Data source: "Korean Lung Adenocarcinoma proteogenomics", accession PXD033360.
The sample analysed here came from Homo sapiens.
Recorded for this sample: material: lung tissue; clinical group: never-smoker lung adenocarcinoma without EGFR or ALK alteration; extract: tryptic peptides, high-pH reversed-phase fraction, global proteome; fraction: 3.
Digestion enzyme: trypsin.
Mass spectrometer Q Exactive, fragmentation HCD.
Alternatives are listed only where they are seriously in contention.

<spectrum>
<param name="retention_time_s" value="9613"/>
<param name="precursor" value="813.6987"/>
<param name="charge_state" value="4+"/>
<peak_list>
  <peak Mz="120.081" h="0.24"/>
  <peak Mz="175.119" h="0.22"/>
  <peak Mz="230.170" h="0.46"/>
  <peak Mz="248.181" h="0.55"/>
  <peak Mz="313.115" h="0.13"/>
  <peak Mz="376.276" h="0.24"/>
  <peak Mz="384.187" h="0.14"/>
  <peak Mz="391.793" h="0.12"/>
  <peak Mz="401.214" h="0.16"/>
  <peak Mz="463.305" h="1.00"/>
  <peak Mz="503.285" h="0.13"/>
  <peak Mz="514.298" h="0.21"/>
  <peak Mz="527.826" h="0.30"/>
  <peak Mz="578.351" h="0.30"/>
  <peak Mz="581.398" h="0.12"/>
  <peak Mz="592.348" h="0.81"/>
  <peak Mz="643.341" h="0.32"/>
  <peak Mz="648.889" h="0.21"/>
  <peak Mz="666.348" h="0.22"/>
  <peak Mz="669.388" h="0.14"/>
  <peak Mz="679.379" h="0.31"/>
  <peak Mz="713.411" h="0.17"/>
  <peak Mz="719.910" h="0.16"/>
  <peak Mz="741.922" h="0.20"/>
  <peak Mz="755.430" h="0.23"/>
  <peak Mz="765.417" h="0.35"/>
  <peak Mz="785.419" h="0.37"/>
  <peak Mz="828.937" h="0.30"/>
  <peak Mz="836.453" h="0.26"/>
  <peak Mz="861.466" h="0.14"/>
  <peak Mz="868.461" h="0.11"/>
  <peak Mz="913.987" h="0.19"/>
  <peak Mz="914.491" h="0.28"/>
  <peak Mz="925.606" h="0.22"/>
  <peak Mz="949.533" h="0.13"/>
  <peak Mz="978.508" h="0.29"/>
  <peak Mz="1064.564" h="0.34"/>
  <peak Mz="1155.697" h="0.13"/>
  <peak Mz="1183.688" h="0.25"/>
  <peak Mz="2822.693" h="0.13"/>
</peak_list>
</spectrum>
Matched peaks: 463.305 [b6(2+)] | 592.348 [b8(2+)] | 230.170 [cleaved tag] | 785.419 [y11(2+)] | 643.341 [y5] | 679.379 [y9(2+)] | 828.937 [y12(2+)] | 527.826 [b7(2+)] | 978.508 [y15(2+)] | 914.491 [y14(2+) 13C] | 1183.688 [b8] | 925.606 [b6] | 175.119 [y1] | 514.298 [y4] | 648.889 [b9(2+)] | 741.922 [b11(2+)] | 913.987 [y14(2+)] | 713.411 [b10(2+)] | 401.214 [y3] | 384.187 [y3-NH3] | 1155.697 [a8] | 581.398 [b3-NH3]
Potential peptides: {"[+229.1629]-RLVVLDEELEGISPDELK[+229.1629]DELPER": "99%"}
Molecular formula: C137[13C]8H241N33[15N]2O48; Calculated mass: 3250.7702 Da; Share of listed intensity explained: 63%; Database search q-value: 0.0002; Species: Homo sapiens; Neutral mass: 3250.766 Da